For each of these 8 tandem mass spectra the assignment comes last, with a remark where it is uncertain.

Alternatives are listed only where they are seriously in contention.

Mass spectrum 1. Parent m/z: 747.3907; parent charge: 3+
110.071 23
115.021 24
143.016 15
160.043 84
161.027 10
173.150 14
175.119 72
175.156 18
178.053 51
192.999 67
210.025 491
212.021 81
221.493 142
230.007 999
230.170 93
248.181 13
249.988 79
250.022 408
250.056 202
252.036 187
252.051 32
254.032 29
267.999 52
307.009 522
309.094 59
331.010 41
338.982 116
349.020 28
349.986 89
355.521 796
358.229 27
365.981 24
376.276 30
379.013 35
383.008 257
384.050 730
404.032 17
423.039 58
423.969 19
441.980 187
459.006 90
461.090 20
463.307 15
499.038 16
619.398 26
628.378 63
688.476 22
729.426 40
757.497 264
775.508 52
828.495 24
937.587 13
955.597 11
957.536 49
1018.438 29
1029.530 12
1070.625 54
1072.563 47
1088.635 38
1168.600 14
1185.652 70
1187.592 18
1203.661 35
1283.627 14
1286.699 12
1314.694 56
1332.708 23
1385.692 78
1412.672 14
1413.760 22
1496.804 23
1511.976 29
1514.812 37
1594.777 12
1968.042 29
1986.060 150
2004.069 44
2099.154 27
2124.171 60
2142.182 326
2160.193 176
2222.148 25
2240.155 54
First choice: (tmt)-TK(tmt)S(ph)PTDDEVTPSAVVR (prob. 0.85)
Molecular formula: C87[13C]8H161N22[15N]2O35P | Calculated mass: 2239.1503 Da | Species: Homo sapiens | Precursor neutral mass: 2239.150 Da
Peak labels:
757.497	b3-H3PO4
230.170	tag ion
1385.692	y13
175.119	y1
1185.652	b7-H3PO4
628.378	y6
1314.694	b8-H3PO4
1070.625	b6-H3PO4
2240.155	p
957.536	y9
1072.563	y10
729.426	y7
1514.812	b10-H3PO4
828.495	y8
688.476	b2
1413.760	b9-H3PO4
1187.592	y11
1283.627	b7
1168.600	b6
1412.672	b8
1594.777	b10-H2O
955.597	b5-H3PO4

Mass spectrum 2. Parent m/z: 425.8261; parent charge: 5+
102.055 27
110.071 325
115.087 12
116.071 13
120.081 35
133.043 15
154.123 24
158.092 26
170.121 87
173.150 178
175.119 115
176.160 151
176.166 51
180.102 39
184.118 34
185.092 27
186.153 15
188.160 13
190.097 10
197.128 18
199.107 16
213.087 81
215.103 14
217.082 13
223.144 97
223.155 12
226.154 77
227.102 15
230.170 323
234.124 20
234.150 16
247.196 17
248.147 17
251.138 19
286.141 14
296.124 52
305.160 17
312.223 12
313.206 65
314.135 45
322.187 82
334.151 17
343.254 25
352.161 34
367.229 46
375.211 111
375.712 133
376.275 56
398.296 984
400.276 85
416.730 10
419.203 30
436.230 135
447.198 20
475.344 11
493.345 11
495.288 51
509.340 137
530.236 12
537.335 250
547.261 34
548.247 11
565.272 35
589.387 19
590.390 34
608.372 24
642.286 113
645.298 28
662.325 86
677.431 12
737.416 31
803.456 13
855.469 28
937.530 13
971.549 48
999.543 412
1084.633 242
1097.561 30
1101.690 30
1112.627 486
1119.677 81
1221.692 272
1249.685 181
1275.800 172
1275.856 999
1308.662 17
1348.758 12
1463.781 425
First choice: (tmt)-HC(cam)DK(tmt)LHVDPENFR (prob. 0.99)
Molecular formula: C87[13C]8H147N25[15N]2O26S | Calculated mass: 2124.0940 Da | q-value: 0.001 | Precursor neutral mass: 2124.094 Da
Peak labels:
1112.627	b5
1463.781	b8
999.543	b4
110.071	Imm-H
230.170	tag ion
1221.692	a6
1084.633	a5
1249.685	b6
436.230	y3
175.119	y1
642.286	b3
662.325	y5
322.187	y2
971.549	a4
367.229	b1
120.081	Imm-F
565.272	y4
184.118	b1++
547.261	y4-H2O
352.161	int. HVD
419.203	y3-NH3
645.298	y5-NH3
102.055	Imm-E
158.092	y1-NH3
305.160	y2-NH3
133.043	Imm-C(cam)
1348.758	b7
548.247	y4-NH3

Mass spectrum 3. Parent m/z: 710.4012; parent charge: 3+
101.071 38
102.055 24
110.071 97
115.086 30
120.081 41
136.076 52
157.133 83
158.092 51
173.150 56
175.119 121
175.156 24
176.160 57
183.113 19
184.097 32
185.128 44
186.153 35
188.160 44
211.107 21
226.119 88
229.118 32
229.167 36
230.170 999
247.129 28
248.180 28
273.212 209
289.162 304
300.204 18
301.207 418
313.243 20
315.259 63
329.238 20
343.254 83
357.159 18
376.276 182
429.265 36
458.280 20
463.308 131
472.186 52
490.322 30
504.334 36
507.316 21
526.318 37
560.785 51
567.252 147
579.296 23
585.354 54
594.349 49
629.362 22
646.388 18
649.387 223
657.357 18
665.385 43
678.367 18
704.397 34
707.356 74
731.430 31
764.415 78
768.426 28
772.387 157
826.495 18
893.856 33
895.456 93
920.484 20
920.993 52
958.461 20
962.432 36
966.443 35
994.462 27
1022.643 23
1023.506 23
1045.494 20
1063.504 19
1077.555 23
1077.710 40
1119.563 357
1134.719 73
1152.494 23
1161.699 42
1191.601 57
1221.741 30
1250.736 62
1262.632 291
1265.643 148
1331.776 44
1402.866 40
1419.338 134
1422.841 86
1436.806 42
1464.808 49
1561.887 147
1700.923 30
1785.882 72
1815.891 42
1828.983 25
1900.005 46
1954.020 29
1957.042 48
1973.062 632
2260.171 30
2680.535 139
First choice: (tmt)-AQYDASELK(tmt)ASMK(tmt) (prob. 0.99)
Molecular formula: C85[13C]12H160N19[15N]3O28S | Calculated mass: 2128.1807 Da | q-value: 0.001 | Precursor neutral mass: 2128.182 Da
Peak labels:
230.170	tag ion
301.207	b1
289.162	y3-NH3++
273.212	a1
376.276	y1
1422.841	y9
707.356	b4
136.076	Imm-Y
594.349	y3
1464.808	b9
665.385	y4
1436.806	a9
101.071	Imm-Q
429.265	b2
704.397	p-H2O+++
1700.923	y11
768.426	b10++
994.462	b7
1828.983	y12
102.055	Imm-E
1022.643	y5
507.316	y2

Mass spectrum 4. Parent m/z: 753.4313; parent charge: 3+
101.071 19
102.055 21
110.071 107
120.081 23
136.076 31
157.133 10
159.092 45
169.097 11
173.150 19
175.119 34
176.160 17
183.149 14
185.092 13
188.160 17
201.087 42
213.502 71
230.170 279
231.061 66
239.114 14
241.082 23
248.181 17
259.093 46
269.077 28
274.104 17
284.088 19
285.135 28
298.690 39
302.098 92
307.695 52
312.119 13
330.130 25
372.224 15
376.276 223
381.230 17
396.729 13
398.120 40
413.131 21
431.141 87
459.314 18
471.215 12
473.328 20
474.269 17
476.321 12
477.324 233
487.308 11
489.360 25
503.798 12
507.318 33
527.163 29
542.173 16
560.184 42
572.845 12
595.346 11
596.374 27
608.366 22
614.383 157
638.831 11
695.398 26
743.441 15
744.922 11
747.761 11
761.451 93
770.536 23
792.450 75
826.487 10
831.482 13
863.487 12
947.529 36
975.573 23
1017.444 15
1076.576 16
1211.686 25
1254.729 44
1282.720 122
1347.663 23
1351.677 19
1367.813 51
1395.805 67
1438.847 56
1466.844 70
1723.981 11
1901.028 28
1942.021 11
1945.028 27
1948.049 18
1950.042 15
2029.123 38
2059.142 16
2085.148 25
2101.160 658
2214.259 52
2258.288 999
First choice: (tmt)-MQK(tmt)EITALAPSTMK(tmt) plus a sodium ion in place of a proton (+21.982 Da), site not determined (prob. 0.40)
Precursor neutral mass: 2257.272 Da
Peak labels:
2258.288	p
230.170	tag ion
376.276	y1
1282.720	b7
792.450	y5
1466.844	b9
1395.805	b8
1438.847	a9
1367.813	a8
1254.729	a7
507.318	y2
695.398	y4
1211.686	b6
608.366	y3
101.071	Imm-Q
396.729	y5++
863.487	y6
747.761	p-NH3+++

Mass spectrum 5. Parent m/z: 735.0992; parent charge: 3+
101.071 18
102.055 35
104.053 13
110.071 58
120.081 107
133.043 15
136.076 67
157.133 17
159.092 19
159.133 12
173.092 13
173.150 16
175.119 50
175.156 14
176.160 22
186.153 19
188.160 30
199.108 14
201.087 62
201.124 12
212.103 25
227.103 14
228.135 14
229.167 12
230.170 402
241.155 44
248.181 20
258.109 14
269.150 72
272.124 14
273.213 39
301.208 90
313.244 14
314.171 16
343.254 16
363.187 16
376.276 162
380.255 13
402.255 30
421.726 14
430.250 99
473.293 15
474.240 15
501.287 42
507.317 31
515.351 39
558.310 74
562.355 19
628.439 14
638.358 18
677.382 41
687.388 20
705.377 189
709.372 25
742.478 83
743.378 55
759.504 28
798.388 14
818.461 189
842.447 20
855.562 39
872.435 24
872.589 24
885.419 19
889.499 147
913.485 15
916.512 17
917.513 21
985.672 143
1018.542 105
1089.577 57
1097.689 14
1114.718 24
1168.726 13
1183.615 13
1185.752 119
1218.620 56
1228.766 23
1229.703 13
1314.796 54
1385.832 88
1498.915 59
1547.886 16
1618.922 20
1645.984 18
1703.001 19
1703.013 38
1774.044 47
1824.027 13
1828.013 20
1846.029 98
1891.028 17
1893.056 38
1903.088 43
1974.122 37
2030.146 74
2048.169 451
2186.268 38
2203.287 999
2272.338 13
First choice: (tmt)-AEAGFLAEAELLNLRK(tmt) (prob. 0.99)
Molecular formula: C94[13C]8H169N23[15N]2O28 | Calculated mass: 2202.2778 Da | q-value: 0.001 | Species: Homo sapiens | Precursor neutral mass: 2202.276 Da
Peak labels:
2203.287	p
230.170	tag ion
705.377	b5
818.461	b6
376.276	y1
889.499	b7
985.672	y6
1185.752	y8
120.081	Imm-F
1018.542	b8
430.250	b2
301.208	b1
1385.832	y10
742.478	y4-NH3
558.310	b4
1498.915	y11
1089.577	b9
1218.620	b10
1314.796	y9
1774.044	y14
1903.088	y15
501.287	b3
677.382	a5
273.213	a1
855.562	y5-NH3
515.351	y2-NH3
102.055	Imm-E
402.255	a2
759.504	y4
872.589	y5
1114.718	y7
1828.013	b15
1703.001	y13
1645.984	y12
314.171	int. LAE
473.293	a3
272.124	int. AEA
1097.689	y7-NH3
628.439	y3-NH3
258.109	int. EAG
380.255	y4++
1168.726	y8-NH3

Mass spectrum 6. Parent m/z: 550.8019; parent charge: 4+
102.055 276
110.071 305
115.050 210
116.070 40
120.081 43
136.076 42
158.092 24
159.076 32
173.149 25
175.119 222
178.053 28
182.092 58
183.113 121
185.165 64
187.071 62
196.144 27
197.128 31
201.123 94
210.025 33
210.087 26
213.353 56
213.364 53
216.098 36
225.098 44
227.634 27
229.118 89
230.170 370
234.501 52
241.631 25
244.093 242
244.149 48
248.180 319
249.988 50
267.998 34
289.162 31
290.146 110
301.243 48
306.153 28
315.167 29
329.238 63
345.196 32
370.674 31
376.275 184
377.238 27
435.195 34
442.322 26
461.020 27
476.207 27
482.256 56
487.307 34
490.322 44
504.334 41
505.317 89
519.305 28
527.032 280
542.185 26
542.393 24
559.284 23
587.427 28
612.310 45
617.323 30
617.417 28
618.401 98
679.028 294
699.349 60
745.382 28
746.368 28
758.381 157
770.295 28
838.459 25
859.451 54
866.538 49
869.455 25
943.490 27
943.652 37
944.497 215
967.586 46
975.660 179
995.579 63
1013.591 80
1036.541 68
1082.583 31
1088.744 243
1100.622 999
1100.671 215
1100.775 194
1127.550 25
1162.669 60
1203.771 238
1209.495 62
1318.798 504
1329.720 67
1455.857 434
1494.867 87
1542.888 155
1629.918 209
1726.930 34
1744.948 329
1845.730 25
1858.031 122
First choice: GGEVLDSSHDDIK(tmt)LEK(tmt) (prob. 0.99)
Molecular formula: C89[13C]8H160N22[15N]2O33 | Calculated mass: 2199.1789 Da | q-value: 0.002 | Species: Homo sapiens | Precursor neutral mass: 2199.178 Da
Peak labels:
1318.798	y7
1455.857	y8
230.170	tag ion
1744.948	y11
110.071	Imm-H
102.055	Imm-E
1088.744	y5
244.093	b3
1203.771	y6
115.050	b2
1629.918	y10
376.275	y1
975.660	y4
1542.888	y9
1858.031	y12
618.401	y3
505.317	y2
216.098	a3
487.307	y2-H2O
1726.930	y11-H2O

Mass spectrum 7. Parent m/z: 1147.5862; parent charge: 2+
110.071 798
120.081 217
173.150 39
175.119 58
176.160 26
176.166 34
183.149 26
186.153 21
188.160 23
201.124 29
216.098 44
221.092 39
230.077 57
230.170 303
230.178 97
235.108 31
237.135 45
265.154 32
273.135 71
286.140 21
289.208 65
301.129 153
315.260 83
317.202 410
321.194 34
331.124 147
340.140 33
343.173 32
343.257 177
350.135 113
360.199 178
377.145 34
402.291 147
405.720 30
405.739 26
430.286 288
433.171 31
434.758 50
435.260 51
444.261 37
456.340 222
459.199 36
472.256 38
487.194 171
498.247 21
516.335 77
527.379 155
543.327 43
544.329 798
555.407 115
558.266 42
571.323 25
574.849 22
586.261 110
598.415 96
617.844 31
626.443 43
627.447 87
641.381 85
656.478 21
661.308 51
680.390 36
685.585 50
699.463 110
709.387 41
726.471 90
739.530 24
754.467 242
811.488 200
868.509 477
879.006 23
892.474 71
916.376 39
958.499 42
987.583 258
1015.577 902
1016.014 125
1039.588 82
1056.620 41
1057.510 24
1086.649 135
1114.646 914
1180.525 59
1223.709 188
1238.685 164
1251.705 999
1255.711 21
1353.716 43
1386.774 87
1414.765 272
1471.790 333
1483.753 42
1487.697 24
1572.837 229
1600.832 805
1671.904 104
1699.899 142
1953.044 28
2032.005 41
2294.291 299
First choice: (tmt)-SINPLGGFVHYGEVTNDFV (prob. 0.99)
Molecular formula: C103[13C]4H157N24[15N]O31 | Calculated mass: 2293.1582 Da | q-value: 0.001 | Species: Homo sapiens | Precursor neutral mass: 2293.158 Da
Peak labels:
1251.705	b10
1114.646	b9
1015.577	b8
1600.832	b13
110.071	Imm-H
544.329	b3
868.509	b7
317.202	b1
1471.790	b12
230.170	tag ion
430.286	b2
1414.765	b11
987.583	a8
754.467	b5
1572.837	a13
120.081	Imm-F
811.488	b6
1223.709	a10
487.194	int. HYGE
301.129	int. HY
331.124	int. TND
402.291	a2
1699.899	b14
1086.649	a9
350.135	int. YGE
1671.904	a14
726.471	a5
1386.774	a11
641.381	b4
516.335	a3
273.135	int. HY-CO
289.208	a1
1180.525	y10
230.077	int. ND
237.135	int. VH
216.098	int. TN
221.092	int. YG
472.256	int. PLGGF
377.145	int. NDF
265.154	y2
617.844	b10-NH3++
201.124	int. VT
571.323	int. PLGGFV
286.140	int. GEV

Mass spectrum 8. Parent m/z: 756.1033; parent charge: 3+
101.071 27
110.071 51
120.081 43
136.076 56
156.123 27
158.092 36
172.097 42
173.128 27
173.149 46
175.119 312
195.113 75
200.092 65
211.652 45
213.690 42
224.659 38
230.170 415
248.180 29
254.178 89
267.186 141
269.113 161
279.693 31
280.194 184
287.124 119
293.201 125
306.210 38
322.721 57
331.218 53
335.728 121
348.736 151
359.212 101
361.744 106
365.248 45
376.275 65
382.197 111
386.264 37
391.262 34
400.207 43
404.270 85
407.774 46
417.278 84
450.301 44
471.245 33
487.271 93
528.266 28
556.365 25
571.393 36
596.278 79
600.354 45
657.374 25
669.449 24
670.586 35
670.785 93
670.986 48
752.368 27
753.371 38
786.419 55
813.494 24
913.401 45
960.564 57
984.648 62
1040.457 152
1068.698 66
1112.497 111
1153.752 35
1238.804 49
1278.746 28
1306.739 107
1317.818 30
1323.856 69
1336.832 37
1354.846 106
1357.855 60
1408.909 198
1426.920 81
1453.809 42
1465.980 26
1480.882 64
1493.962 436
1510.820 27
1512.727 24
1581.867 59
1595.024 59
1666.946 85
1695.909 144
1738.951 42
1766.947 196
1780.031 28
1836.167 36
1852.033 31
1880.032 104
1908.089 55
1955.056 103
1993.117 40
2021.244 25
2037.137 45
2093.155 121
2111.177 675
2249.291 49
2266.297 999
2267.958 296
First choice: (tmt)-EQLGEYK(tmt)FQNALLVR (prob. 0.99)
Molecular formula: C98[13C]8H170N24[15N]2O28 | Calculated mass: 2265.2887 Da | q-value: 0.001 | Species: Homo sapiens | Precursor neutral mass: 2265.288 Da
Peak labels:
2266.297	p
230.170	tag ion
175.119	y1
1766.947	b11
1695.909	b10
1306.739	b7
1880.032	b12
359.212	b1
487.271	b2
1666.946	y12
1480.882	y10
1581.867	b9
960.564	y8
136.076	Imm-Y
1908.089	y14
786.419	b5
331.218	a1
600.354	b3
120.081	Imm-F
1453.809	b8
1738.951	a11
1993.117	b13
158.092	y1-NH3
571.393	y5
1852.033	a12
1317.818	y9
1278.746	a7
1780.031	y13
101.071	Imm-Q
657.374	b4
813.494	y7

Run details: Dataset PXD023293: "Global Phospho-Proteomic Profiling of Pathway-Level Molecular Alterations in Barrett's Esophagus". Source organism: Homo sapiens. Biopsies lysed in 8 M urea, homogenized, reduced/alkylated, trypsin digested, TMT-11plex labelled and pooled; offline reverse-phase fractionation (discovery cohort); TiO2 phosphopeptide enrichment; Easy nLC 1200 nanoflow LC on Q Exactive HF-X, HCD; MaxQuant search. The proteins underwent trypsin digestion. Instrument of acquisition: Q Exactive HF-X. Processing: isotope clusters collapsed and converted to charge 1; other peaks left as measured.